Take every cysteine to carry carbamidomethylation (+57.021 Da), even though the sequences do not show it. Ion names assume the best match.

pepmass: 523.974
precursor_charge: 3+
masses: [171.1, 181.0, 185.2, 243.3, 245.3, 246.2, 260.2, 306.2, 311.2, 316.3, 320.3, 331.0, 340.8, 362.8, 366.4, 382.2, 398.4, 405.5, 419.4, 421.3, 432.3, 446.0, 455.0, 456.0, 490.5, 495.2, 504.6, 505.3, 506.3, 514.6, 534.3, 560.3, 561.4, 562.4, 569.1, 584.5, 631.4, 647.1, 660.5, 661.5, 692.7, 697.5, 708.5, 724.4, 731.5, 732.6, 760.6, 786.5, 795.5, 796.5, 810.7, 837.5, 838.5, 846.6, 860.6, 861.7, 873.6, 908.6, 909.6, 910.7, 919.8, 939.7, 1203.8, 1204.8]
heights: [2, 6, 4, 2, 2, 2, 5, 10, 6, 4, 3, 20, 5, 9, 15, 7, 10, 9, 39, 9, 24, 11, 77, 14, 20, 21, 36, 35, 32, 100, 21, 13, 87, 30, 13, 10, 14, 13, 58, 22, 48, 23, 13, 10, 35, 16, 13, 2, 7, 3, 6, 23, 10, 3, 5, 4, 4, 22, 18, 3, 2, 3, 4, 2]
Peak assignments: 246.2 = y2, 245.3 = y4 2+, 560.3 = y5, 631.4 = y6, 316.3 = y6 2+, 760.6 = y7, 873.6 = y8, 584.5 = b5, 697.5 = b6, 810.7 = b7, 939.7 = b8
Possible sequences:
1) RLNSIIIEAADKAR | 90%
Modified residues: none
Intensity explained: 9%
Bonds covered: 7 of 13
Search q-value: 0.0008
Protein match: Methylenetetrahydrofolate--tRNA-(uracil-5-)-methyltransferase TrmFO (trmFO, A6QGF1)
Taxon: Staphylococcus aureus

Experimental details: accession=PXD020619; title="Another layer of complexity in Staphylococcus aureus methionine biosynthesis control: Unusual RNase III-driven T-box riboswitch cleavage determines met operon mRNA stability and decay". This sample is of Staphylococcus aureus subsp. aureus str. Newman origin. Experimental condition: strain: Newman; material: cells; medium: chemically defined medium without methionine; treatment: methionine addition after methionine deprivation; dose: 10 mM methionine. The protein sample was treated with trypsin for digestion. Fragment tolerance: 0.5 m/z.